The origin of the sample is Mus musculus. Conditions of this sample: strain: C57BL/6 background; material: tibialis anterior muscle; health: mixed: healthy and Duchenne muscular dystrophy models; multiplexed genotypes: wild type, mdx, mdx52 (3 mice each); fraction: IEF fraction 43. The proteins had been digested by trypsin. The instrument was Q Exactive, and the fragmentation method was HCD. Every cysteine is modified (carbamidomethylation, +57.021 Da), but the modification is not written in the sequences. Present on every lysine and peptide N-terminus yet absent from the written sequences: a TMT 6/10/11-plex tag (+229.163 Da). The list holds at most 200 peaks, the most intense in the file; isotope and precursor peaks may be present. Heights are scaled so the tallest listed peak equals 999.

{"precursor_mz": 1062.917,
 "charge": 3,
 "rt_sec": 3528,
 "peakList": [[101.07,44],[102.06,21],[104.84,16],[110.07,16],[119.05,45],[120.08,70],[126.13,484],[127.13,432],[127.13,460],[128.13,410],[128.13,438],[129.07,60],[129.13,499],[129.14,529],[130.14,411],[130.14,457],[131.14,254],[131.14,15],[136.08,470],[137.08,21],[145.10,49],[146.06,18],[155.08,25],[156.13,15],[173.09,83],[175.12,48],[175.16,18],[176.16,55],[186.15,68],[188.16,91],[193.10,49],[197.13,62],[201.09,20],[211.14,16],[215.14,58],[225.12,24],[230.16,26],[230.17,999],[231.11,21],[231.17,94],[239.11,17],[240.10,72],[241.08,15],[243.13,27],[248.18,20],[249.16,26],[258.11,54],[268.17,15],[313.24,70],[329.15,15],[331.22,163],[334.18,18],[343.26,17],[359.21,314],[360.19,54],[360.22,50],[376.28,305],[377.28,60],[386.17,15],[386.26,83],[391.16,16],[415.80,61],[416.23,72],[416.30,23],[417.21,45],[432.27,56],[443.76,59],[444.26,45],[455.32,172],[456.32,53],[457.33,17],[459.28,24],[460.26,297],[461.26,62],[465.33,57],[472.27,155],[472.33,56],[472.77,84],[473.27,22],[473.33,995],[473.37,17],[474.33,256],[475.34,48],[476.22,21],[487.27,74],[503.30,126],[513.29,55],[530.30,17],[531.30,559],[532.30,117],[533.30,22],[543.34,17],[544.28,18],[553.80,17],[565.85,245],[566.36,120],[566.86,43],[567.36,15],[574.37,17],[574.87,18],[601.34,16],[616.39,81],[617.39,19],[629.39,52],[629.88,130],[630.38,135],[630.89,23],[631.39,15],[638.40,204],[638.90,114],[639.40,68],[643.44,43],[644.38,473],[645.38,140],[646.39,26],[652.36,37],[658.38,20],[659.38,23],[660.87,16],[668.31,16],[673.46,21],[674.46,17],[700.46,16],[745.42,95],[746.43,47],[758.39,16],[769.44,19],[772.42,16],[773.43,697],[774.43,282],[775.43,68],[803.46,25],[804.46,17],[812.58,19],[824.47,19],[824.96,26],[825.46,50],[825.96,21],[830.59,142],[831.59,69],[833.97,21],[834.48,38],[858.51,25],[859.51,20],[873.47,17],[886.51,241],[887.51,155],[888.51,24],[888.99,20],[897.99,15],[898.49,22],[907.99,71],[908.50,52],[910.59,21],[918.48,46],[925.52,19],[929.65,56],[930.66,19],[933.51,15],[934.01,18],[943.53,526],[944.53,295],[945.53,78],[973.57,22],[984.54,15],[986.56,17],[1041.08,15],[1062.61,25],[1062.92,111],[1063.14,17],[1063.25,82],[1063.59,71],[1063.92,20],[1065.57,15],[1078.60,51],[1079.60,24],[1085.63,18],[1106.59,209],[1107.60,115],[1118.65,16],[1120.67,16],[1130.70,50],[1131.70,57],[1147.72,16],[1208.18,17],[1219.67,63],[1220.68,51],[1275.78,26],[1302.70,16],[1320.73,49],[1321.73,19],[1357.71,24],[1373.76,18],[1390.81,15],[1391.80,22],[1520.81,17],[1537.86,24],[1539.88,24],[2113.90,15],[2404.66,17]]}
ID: ETAIELGYLTAEQFDEW(diox)VKPK, highly likely
Formula: C138[13C]12H231N28[15N]3O44
Theoretical neutral mass: 3185.7105 Da
Backbone bonds with an ion: 18 of 20
Residues the ladder does not order: Q13-F14, D15-E16
Marked peaks:
376.28 y1
473.33 y2
830.59 y3
415.80 y3²⁺
929.65 y4
465.33 y4²⁺
1147.72 y5
574.37 y5²⁺
1391.80 y7
898.49 y10²⁺
359.21 b1
460.26 b2
531.30 b3
644.38 b4
773.43 b5
886.51 b6
943.53 b7
1106.59 b8
1219.67 b9
1320.73 b10
1520.81 b12
1357.71 b19²⁺
455.32 y2-H2O
812.58 y3-H2O
1130.70 y5-NH3
565.85 y5-NH3²⁺
629.88 y6-H2O²⁺
824.96 y9-H2O²⁺
513.29 b3-H2O
925.52 b7-H2O
1302.70 b10-H2O
1373.76 b11-H2O
331.22 a1
432.27 a2
503.30 a3
616.39 a4
858.51 a6
1078.60 a8
1062.92 precursor³⁺
145.10 TA-CO internal
155.08 TA-H2O internal
173.09 TA internal
197.13 LT-H2O internal
201.09 AE internal
215.14 LT internal
225.12 IE-H2O internal
240.10 EQ-H2O internal
243.13 IE internal
258.11 EQ internal
329.15 AEQ internal
334.18 LGY internal
391.16 QFD internal
457.33 VK internal
476.22 AEQF internal
101.07 imm(Q)
102.06 imm(E)
120.08 imm(F)
136.08 imm(Y)
230.17 intact tag
126.13 reporter ion
127.13 reporter ion
127.13 reporter ion
128.13 reporter ion
128.13 reporter ion
129.13 reporter ion
129.14 reporter ion
130.14 reporter ion
130.14 reporter ion
131.14 reporter ion
131.14 reporter ion
137.08 imm(Y)+i
231.17 intact tag+i
360.22 b1+i
377.28 y1+i
416.30 y3²⁺+i
456.32 y2-H2O+i
461.26 b2+i
474.33 y2+i
475.34 y2+2i
532.30 b3+i
533.30 b3+2i
566.36 y5-NH3²⁺+i
566.86 y5-NH3²⁺+2i
567.36 y5-NH3²⁺+3i
574.87 y5²⁺+i
617.39 a4+i
630.38 y6-H2O²⁺+i
630.89 y6-H2O²⁺+2i
631.39 y6-H2O²⁺+3i
645.38 b4+i
646.39 b4+2i
774.43 b5+i
775.43 b5+2i
825.46 y9-H2O²⁺+i
825.96 y9-H2O²⁺+2i
831.59 y3+i
859.51 a6+i
887.51 b6+i
888.51 b6+2i
930.66 y4+i
944.53 b7+i
945.53 b7+2i
1063.25 precursor³⁺+i
1079.60 a8+i
1107.60 b8+i
1131.70 y5-NH3+i
1220.68 b9+i
1321.73 b10+i